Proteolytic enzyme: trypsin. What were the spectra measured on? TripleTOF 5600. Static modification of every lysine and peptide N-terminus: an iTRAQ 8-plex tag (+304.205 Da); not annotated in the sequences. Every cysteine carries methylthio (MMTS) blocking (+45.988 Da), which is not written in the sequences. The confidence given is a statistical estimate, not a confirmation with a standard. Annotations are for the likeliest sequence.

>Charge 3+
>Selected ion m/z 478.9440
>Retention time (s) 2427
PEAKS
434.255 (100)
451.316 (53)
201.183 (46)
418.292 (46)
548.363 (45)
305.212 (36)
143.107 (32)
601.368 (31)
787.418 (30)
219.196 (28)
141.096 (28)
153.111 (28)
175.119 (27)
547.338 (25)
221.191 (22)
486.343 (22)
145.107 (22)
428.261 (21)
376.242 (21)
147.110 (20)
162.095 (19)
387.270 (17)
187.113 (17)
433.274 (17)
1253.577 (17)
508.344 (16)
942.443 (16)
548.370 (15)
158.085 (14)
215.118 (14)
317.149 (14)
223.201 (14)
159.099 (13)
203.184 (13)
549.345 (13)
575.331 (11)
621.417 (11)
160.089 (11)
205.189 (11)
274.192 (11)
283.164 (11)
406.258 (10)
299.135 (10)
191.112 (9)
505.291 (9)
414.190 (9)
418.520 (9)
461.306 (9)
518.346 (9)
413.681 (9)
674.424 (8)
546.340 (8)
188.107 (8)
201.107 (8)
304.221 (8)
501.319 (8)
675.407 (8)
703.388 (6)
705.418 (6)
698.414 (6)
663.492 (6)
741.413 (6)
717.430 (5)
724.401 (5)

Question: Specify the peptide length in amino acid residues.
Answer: The peptide is 10 residues long.

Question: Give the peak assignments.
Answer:
- y1, 175.119
- y2, 274.192
- whole tag, 305.212
- y3, 387.270
- a1, 406.258
- b1, 434.255
- y4, 486.343
- b2, 547.338
- y5, 601.368
- b4, 705.418
- y7, 787.418

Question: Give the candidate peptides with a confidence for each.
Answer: ELTGEDVLVR (confident, 99%)

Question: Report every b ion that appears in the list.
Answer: b1, b2 and b4.

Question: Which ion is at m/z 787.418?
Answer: m/z 787.418, ion y7, the last 7 residues (GEDVLVR), charge 1+.